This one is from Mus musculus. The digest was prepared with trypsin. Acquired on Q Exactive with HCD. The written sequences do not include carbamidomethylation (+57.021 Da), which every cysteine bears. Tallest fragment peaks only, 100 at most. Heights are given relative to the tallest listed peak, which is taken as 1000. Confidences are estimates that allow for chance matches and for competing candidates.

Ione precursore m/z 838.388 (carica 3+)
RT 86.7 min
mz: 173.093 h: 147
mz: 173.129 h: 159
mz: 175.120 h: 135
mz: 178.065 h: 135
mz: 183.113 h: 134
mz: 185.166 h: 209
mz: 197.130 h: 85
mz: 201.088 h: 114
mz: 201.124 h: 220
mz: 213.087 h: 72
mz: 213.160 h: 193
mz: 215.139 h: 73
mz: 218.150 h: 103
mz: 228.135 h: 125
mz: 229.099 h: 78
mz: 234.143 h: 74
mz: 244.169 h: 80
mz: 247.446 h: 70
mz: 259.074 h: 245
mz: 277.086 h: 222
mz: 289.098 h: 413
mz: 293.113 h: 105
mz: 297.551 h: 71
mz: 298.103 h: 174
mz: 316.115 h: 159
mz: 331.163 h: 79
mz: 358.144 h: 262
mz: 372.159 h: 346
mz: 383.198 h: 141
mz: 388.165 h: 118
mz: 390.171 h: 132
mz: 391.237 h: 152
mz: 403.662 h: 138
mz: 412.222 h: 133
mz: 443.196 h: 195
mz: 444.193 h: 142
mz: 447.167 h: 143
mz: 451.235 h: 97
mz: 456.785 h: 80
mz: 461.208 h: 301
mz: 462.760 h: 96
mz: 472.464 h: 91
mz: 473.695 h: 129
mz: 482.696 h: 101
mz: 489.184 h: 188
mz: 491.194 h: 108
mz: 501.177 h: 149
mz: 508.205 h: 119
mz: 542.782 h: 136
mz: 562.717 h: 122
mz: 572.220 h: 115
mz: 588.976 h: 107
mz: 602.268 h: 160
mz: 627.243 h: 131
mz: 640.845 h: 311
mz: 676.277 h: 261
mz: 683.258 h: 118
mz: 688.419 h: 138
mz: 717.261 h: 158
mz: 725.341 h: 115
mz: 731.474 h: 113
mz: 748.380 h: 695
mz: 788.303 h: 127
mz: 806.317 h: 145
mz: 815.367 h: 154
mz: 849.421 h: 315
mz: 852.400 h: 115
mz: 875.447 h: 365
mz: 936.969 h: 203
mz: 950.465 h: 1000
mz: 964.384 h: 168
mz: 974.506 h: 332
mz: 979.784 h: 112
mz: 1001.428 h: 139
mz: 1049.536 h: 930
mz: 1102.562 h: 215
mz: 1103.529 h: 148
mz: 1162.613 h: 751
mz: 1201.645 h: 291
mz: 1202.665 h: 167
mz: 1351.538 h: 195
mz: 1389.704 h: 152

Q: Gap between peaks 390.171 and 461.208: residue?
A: Here the gap is 71.037, a match for alanine (A) with its residue mass of 71.037.

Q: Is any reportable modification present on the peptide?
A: Affirmative: oxidation on M2.

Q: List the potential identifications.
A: EM(ox)LAGCGAGTCQVIVTTPMEMLK
Assignment confidence: 0.99
Close rivals: none found

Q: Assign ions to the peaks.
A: 213.09 b2-CH4SO; 259.07 b2-H2O; 277.09 b2; 289.10 internal-AGC; 358.14 internal-PME; 372.16 b3-H2O; 388.17 internal-CQV; 390.17 b3; 391.24 y3; 443.20 b4-H2O; 447.17 internal-GTCQ; 461.21 b4; 489.18 internal-PMEM; 602.27 internal-PMEML; 717.26 b7-H2O; 748.38 y6; 788.30 b8-H2O; 806.32 b8; 849.42 y7; 950.47 y8; 964.38 b10; 1049.54 y9; 1162.61 y10; 1351.54 b13

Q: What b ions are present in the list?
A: b2, b3, b4, b8, b10 and b13.

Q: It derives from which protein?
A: Mitochondrial glutamate carrier 1 (Slc25a22, Q9D6M3), residues 106 to 128.